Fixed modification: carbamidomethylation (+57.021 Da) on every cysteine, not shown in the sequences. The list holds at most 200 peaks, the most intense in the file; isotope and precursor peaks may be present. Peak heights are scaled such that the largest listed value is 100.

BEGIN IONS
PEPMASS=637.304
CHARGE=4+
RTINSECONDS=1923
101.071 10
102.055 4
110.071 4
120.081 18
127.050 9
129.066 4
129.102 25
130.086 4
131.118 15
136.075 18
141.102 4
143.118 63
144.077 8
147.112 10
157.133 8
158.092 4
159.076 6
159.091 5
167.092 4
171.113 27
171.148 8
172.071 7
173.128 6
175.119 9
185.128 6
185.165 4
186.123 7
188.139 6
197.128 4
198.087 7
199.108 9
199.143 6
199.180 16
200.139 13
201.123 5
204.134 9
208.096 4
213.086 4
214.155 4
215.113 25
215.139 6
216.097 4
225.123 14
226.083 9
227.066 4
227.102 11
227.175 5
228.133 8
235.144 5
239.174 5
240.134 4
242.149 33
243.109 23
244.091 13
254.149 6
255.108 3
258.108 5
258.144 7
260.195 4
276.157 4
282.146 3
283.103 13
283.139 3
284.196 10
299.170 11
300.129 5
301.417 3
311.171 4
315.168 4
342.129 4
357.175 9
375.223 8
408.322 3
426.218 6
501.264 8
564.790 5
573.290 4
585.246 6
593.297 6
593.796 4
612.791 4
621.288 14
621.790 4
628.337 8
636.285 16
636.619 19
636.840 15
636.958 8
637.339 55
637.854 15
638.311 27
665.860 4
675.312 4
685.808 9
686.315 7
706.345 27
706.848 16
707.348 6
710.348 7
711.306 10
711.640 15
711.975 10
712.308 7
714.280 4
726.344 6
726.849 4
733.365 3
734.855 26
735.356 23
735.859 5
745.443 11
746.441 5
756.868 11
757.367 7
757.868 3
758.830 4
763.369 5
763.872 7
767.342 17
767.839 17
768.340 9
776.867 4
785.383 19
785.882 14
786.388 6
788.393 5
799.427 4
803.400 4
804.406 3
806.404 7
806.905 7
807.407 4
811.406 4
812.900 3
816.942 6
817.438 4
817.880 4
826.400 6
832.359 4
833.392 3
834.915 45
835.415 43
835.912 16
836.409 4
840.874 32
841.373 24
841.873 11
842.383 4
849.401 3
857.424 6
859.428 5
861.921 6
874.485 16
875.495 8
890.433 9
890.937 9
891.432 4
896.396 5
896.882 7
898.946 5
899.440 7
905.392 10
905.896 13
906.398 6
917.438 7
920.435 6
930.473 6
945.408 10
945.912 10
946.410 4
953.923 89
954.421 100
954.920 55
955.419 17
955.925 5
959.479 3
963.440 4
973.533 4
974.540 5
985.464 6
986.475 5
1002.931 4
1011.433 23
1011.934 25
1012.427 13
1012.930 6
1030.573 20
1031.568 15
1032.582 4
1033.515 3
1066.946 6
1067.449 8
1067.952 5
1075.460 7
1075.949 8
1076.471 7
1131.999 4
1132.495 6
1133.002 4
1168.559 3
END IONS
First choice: VAILQDPEFYENRKEEYCSR
Match probability: 99%
Modified residues: only the fixed ones; Monoisotopic mass: 2545.1907 Da; Matched intensity: 37%; Cleavages seen: 14 of 19; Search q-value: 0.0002; Source protein: 3'-phosphoadenosine 5'-phosphosulfate synthase 2 (PAPSS2, A0A3Q2HJZ9)
Peak identities: 175.12: y1 +R, 585.25: y4 +YCS, 714.28: y5 +E, 621.29: y9++, 685.81: y10++ +E, 767.34: y11++ +Y, 840.87: y12++ +F, 905.39: y13++ +E, 953.92: y14++ +P, 1011.43: y15++ +D, 1075.46: y16++ +Q, 1132.00: y17++ +L, 171.11: b2 +VA, 284.20: b3 +I, 788.39: b13++, 158.09: y1-NH3, 758.83: y11-NH3++, 832.36: y12-NH3++, 896.40: y13-H2O++, 896.88: y13-NH3++, 945.41: y14-NH3++, 1002.93: y15-NH3++, 1066.95: y16-NH3++, 143.12: a2, 849.40: p+++, 342.13: int. DPE, 357.18: int. LQD, 101.07: Imm-Q, 102.06: Imm-E, 120.08: Imm-F, 136.08: Imm-Y, 621.79: y9++ isotope, 686.32: y10++ isotope, 767.84: y11++ isotope, 768.34: y11++ 2nd isotope, 841.37: y12++ isotope, 841.87: y12++ 2nd isotope, 905.90: y13++ isotope, 906.40: y13++ 2nd isotope, 945.91: y14-NH3++ isotope, 946.41: y14-NH3++ 2nd isotope, 954.42: y14++ isotope, 954.92: y14++ 2nd isotope, 955.42: y14++ 3rd isotope, 1011.93: y15++ isotope, 1012.43: y15++ 2nd isotope, 1012.93: y15++ 3rd isotope, 1067.45: y16-NH3++ isotope, 1067.95: y16-NH3++ 2nd isotope, 1132.50: y17++ isotope, 1133.00: y17++ 2nd isotope

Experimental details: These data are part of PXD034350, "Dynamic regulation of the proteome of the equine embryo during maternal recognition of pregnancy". The sample was sourced from Equus caballus. Conditions of this sample: material: embryo (conceptus). The protein sample was treated with trypsin for digestion. Instrument and fragmentation method: Q Exactive HF, HCD.